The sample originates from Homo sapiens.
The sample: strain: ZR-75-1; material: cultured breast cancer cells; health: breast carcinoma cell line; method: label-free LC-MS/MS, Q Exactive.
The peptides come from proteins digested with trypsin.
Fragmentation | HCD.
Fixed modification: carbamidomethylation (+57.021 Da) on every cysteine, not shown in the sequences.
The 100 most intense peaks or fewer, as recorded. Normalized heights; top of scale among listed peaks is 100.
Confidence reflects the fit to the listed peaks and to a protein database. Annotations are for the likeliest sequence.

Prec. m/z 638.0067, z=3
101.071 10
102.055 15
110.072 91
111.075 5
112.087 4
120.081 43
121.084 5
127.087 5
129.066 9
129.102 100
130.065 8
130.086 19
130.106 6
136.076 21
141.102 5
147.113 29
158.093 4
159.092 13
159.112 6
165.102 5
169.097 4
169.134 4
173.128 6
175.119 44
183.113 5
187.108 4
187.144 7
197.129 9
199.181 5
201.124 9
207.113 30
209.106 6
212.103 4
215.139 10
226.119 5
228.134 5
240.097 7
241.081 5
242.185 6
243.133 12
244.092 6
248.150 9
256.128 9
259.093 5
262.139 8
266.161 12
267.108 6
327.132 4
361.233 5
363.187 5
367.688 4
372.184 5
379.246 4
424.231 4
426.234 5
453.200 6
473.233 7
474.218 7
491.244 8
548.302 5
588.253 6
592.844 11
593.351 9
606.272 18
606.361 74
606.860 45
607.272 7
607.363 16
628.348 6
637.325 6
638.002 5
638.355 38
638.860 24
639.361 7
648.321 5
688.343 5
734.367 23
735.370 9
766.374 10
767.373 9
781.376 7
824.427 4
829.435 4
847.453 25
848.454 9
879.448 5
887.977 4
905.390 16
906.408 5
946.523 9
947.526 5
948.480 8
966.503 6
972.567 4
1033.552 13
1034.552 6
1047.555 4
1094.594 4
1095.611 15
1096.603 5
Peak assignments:
101.071: Q immonium
102.055: E immonium
110.072: H immonium
111.075: H immonium isotope
129.102: y_1-H2O
130.086: y_1-NH3
130.106: y_1-H2O isotope
147.113: y_1
248.150: b_2-H2O
262.139: y_2
266.161: b_2
361.233: b_3-H2O
363.187: y_3
367.688: y_6 2+
379.246: b_3
424.231: y_7 2+
473.233: y_4-H2O
474.218: y_4-NH3
491.244: y_4
606.272: y_5
607.272: y_5 isotope
638.002: prec 3+
734.367: y_6
735.370: y_6 isotope
766.374: b_6
767.373: b_6 isotope
829.435: y_7-H2O
847.453: y_7
848.454: y_7 isotope
879.448: b_7
887.977: y_15 2+
946.523: y_8
947.526: y_8 isotope
948.480: b_8-H2O
1033.552: y_9
1034.552: y_9 isotope
1047.555: b_9-H2O
Match: HKLEEELSVLKDQTDK - 99%
Mass error: +1.7 ppm; Protein's organism: Homo sapiens; Order taken from the database: none